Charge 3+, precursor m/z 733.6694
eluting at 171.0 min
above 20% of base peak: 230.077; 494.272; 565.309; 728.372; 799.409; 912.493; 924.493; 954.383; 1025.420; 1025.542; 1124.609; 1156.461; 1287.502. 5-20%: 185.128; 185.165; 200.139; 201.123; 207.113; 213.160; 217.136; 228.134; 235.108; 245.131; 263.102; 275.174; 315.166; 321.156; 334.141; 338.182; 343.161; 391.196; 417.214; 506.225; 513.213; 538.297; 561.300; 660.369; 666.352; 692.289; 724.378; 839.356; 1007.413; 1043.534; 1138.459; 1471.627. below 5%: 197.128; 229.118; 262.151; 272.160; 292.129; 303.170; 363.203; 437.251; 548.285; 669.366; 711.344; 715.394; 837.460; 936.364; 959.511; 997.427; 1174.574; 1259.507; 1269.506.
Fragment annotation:
y2 +YR 338.18
y3 +V 437.25
y4 +G 494.27
y5 +A 565.31
y6 +Y 728.37
y7 +A 799.41
y8 +L 912.49
y9 +M 1043.53
y10 +M 1174.57
b3 +KFD 391.20
b4 +D 506.23
b6 +GE 692.29
b7 +F 839.36
b8 +D 954.38
b9 +A 1025.42
b9^2 513.21
b10 +M 1156.46
b11 +M 1287.50
b13 +LA 1471.63
y2-NH3 321.16
y5-NH3 548.29
y6-NH3 711.34
b8-H2O 936.36
b9-H2O 1007.41
b10-H2O 1138.46
a3 363.20
a9 997.43
a11 1259.51
int LA 185.13
int AY-CO 207.11
int ML-CO 217.14
int AGV 228.13
int AY 235.11
int ML 245.13
int FD 263.10
int YAG 292.13
int GEF 334.14
Potential peptides:
* KFDDGEFDAMMLAYAGVYR, 0.99
Modified residues: none | Formula: C99H143N23O30S2 | Calculated mass: 2197.9813 Da | Matched intensity: 68% | Bonds covered: 14 of 18 | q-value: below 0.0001 | Protein match: Porphobilinogen deaminase (hemC, Q8KCJ4) | Location: 157-175 | Organism: Chlorobaculum tepidum | Observed mass: 2197.986 Da | Order not shown by the fragments: K1-D3, G5-E6, Y18-R19
Apparently also in the isolation window: DGGIVTSLWSLYR/2 at m/z 733.88, with b3 230.08, b4 343.16, y4 538.30, y5 724.38, y6 837.46, y7 924.49, y8 1025.54, y9 1124.61

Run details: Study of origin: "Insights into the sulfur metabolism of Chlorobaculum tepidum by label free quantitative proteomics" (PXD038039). Species of origin: Chlorobaculum tepidum TLS. Experimental condition: material: whole cell lysate; time: 20 hours post incubation. Digestion of the proteins employed trypsin. These are HCD spectra.